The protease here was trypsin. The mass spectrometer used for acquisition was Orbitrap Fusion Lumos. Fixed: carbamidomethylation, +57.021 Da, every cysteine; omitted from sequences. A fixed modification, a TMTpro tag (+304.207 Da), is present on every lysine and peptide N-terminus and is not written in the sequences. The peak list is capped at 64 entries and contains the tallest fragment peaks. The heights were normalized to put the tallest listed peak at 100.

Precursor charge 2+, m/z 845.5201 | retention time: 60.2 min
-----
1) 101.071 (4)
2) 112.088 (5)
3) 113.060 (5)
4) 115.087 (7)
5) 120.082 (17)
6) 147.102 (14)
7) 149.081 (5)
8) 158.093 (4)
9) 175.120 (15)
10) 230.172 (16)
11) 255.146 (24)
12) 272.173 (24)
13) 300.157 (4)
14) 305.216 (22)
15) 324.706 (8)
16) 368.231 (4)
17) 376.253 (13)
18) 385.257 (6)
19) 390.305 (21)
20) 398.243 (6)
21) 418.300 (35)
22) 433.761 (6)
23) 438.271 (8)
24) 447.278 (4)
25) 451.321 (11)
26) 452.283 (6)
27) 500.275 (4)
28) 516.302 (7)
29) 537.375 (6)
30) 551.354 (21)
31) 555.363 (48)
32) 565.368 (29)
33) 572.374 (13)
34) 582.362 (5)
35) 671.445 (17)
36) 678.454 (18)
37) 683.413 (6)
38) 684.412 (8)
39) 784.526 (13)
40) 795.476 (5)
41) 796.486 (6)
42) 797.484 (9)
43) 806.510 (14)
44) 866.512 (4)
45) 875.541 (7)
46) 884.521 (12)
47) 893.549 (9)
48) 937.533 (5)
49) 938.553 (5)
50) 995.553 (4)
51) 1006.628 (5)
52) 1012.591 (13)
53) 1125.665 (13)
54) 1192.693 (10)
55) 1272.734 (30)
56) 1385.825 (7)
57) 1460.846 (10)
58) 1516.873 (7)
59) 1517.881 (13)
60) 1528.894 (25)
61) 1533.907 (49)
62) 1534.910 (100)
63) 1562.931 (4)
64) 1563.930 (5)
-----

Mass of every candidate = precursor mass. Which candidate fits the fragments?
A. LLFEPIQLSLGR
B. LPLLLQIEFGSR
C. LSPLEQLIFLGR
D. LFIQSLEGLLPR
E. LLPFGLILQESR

It is D, LFIQSLEGLLPR. Series b and y, matched ions: 5 for A, 3 for B, 3 for C, 16 for D and 3 for E.

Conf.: high, 99%
Matched peaks:
101.07: immonium Q
112.09: immonium R-NH3
120.08: immonium F
158.09: y1-NH3
175.12: y1
255.15: y2-NH3
272.17: y2
300.16: int LEG
305.22: intact tag
368.23: y3-NH3
385.26: y3
390.31: a1
418.30: b1
433.76: y8-H2O 2+
537.38: a2
555.36: y5
565.37: b2
678.45: b3
684.41: y6
797.48: y7
806.51: b4
866.51: y8-H2O
875.54: b5-H2O
884.52: y8
893.55: b5
995.55: y9-NH3
1006.63: b6
1125.67: y10
1192.69: b8
1272.73: y11